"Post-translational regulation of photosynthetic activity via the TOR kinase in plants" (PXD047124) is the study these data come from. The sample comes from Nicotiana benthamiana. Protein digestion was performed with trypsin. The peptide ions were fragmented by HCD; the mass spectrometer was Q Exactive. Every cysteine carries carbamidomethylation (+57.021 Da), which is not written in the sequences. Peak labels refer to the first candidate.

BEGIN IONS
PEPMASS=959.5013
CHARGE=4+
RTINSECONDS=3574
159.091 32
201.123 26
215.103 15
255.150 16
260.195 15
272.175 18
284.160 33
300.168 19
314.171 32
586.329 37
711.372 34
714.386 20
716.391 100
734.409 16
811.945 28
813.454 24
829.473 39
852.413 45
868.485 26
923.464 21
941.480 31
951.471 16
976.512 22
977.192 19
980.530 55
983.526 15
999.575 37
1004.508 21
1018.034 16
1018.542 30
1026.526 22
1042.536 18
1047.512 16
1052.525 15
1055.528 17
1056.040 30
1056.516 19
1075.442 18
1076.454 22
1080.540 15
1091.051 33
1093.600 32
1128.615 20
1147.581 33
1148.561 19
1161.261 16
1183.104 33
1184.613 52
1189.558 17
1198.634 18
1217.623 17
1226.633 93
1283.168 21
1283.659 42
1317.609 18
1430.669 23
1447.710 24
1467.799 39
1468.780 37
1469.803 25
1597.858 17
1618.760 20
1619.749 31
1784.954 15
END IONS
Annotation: nothing assigned
Rank 1: unidentified
Precursor neutral mass: 3833.976 Da